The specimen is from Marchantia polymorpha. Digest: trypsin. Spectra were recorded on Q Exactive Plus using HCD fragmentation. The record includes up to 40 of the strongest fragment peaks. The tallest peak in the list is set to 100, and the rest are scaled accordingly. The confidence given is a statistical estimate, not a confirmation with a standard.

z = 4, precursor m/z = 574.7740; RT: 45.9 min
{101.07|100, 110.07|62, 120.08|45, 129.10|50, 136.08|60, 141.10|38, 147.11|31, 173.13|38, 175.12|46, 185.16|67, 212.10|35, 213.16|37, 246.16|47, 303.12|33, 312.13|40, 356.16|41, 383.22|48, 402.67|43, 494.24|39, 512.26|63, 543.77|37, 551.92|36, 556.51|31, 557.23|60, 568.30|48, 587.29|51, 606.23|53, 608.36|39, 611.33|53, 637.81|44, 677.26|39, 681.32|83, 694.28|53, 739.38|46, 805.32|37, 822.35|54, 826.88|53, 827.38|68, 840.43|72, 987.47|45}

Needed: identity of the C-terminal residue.
Residue: arginine (R).

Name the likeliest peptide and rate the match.
QQHNDAQLSTSVM[Oxidation]TQVEHAR
How sure: very high

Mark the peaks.
101.07 -> a1, 681.32 -> y12^2+, 840.43 -> y7, 512.26 -> y4, 110.07 -> imm(H), 822.35 -> b7, 606.23 -> b5-NH3, 611.33 -> y5, 694.28 -> b6, 587.29 -> y10^2+, 383.22 -> y3, 246.16 -> y2, 739.38 -> y6, 175.12 -> y1, 987.47 -> y8, 637.81 -> y11^2+, 402.67 -> b7-H2O^2+, 312.13 -> b5^2+, 677.26 -> b6-NH3, 494.24 -> y8^2+, 805.32 -> b7-NH3, 543.77 -> y9^2+, 303.12 -> b5-H2O^2+

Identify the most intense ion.
For m/z 101.07, the assignment is a1: the first residue (Q), charge 1+, minus CO.

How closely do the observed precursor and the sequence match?
With a calculated m/z of 574.7738, the error comes to +0.3 ppm.